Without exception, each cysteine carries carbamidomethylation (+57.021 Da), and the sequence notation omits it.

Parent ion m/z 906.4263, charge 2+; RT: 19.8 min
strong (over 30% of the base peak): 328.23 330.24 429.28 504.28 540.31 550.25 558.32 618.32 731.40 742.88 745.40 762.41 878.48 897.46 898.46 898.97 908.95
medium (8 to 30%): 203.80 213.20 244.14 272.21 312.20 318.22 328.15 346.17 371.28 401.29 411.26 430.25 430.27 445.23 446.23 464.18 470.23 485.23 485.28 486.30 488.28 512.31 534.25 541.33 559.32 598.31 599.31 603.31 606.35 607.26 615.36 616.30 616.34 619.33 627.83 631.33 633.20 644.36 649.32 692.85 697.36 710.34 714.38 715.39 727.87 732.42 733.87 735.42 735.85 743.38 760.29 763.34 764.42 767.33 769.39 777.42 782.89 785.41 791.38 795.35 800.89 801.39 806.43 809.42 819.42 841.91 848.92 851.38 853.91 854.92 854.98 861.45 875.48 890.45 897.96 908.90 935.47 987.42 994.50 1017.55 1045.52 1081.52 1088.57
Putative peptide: VIDTEGFGDFLNNDQK, almost certain
Modified residues: none
Chemical formula: C79H118N20O29
Calculated monoisotopic mass: 1810.8374 Da
Mass error: +0.4 ppm
Bond coverage: 11 of 15
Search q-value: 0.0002
Taxon: Saccharomyces cerevisiae
Neutral mass: 1810.838 Da
Assigned peaks:
mz,ion
213.20,b2+
328.23,b3+
401.29,a4+
411.26,b4-H2O+
429.28,b4+
504.28,y4+
540.31,b5-H2O+
541.33,b5-H2O+ isotope
558.32,b5+
559.32,b5+ isotope
615.36,b6+
618.32,y5+
619.33,y5+ isotope
627.83,y11++
714.38,y6-NH3+
731.40,y6+
732.42,y6+ isotope
742.88,y13++
762.41,b7+
763.34,b7+ isotope
801.39,b8-H2O+
819.42,b8+
861.45,y7-NH3+
878.48,y7+
897.46,precursor-H2O++
1081.52,b10+

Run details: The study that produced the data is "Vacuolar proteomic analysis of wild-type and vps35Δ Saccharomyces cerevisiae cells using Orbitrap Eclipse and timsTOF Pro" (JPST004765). The sample originates from Saccharomyces cerevisiae. Sample details: strain: BY4741; material: isolated vacuoles; genotype: wild type; time: stationary phase. The digest was prepared with trypsin. Fragment m/z values are accurate only to about 0.5.